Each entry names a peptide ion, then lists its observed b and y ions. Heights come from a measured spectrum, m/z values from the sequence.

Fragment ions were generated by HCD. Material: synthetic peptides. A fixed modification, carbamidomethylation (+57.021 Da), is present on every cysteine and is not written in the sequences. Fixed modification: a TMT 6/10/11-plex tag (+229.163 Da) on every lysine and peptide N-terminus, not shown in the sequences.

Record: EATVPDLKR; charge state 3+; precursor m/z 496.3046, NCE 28
```
175.1190,"11" "y1"
323.2341,"100" "y3++"
359.2128,"4" "b1"
429.2740,"3" "y5++"
430.2499,"3" "b2"
531.2976,"10" "b3"
564.8505,"6" "y8++"
630.3660,"11" "b4"
656.8975,"7" "b8++"
842.4457,"18" "b6"
857.5406,"1" "y5"
```

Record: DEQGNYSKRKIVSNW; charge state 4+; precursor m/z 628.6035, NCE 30
```
205.0972,"49" "y1"
319.1401,"23" "y2"
345.1971,"86" "b1"
406.1721,"12" "y3"
474.2397,"54" "b2"
496.9854,"12" "y8+++"
505.2405,"5" "y4"
512.9438,"28" "b9+++"
525.9960,"12" "y9+++"
566.3455,"12" "y7++"
580.3505,"27" "y10+++"
602.2983,"15" "b3"
618.3647,"69" "y11+++"
632.0298,"5" "b10+++"
637.3719,"20" "y12+++"
659.3198,"18" "b4"
680.0581,"82" "y13+++"
702.7473,"14" "b12+++"
723.0723,"100" "y14+++"
731.7580,"11" "b13+++"
769.7723,"73" "b14+++"
773.3627,"14" "b5"
955.5543,"7" "y12++"
```

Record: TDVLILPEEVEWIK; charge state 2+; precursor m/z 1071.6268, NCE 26
```
331.2179,"3" "b1"
376.2757,"28" "y1"
446.2448,"30" "b2"
489.3598,"9" "y2"
545.3132,"20" "b3"
658.3973,"28" "b4"
675.4391,"13" "y3"
771.4814,"68" "b5"
804.4817,"5" "y4"
884.5654,"100" "b6"
903.5501,"4" "y5"
981.6182,"1" "b7"
1032.5928,"4" "y6"
1110.6608,"4" "b8"
1258.6881,"54" "y8"
1338.7719,"1" "b10"
1371.7721,"20" "y9"
1467.8145,"5" "b11"
1597.9403,"4" "y11"
1697.0087,"3" "y12"
```

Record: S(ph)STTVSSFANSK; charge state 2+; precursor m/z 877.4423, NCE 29
```
376.2757,"57" "y1"
397.1686,"74" "b1"
463.3078,"55" "y2"
484.2006,"8" "b2"
577.3507,"53" "y3"
585.2483,"6" "b3"
648.3878,"60" "y4"
686.2960,"2" "b4"
785.3644,"9" "b5"
795.4562,"38" "y5"
872.3964,"4" "b6"
882.4882,"48" "y6"
969.5203,"100" "y7"
1068.5887,"29" "y8"
1169.6364,"27" "y9"
1177.5339,"6" "b9"
1291.5769,"5" "b10"
1357.7161,"28" "y11"
```

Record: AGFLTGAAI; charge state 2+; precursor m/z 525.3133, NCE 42
```
132.1019,"24" "y1"
203.1390,"14" "y2"
301.2073,"7" "b1"
358.2288,"16" "b2"
505.2972,"100" "b3"
618.3813,"33" "b4"
719.4290,"18" "b5"
776.4504,"57" "b6"
847.4875,"12" "b7"
```

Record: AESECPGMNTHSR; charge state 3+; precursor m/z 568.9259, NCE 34
```
175.1190,"6" "y1"
200.1086,"3" "y3++"
262.1510,"11" "y2"
301.2073,"5" "b1"
307.6539,"3" "y5++"
373.1741,"5" "y6++"
399.2099,"12" "y3"
401.6849,"5" "y7++"
430.2499,"18" "b2"
450.2112,"56" "y8++"
500.2576,"15" "y4"
517.2819,"27" "b3"
530.2266,"7" "y9++"
614.3005,"41" "y5"
638.2639,"2" "y11++"
646.3245,"100" "b4"
745.3410,"20" "y6"
802.3624,"39" "y7"
806.3552,"51" "b5"
899.4152,"77" "y8"
960.4294,"14" "b7"
1059.4458,"2" "y9"
1091.4698,"2" "b8"
```

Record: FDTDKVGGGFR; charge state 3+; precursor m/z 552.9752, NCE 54
```
175.1190,"100" "y1"
322.1874,"9" "y2"
377.2386,"27" "b1"
379.2088,"8" "y3"
436.2303,"13" "y4"
492.2656,"62" "b2"
493.2518,"34" "y5"
533.3027,"12" "b5++"
592.3202,"13" "y6"
593.3132,"13" "b3"
611.3476,"2" "b7++"
708.3402,"46" "b4"
```

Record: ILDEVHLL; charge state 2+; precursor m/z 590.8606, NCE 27
```
245.1860,"4" "y2"
343.2543,"1" "b1"
382.2449,"8" "y3"
468.7712,"100" "b6++"
481.3133,"3" "y4"
525.3133,"48" "b7++"
571.3653,"4" "b3"
610.3559,"2" "y5"
700.4079,"8" "b4"
799.4763,"26" "b5"
936.5352,"4" "b6"
```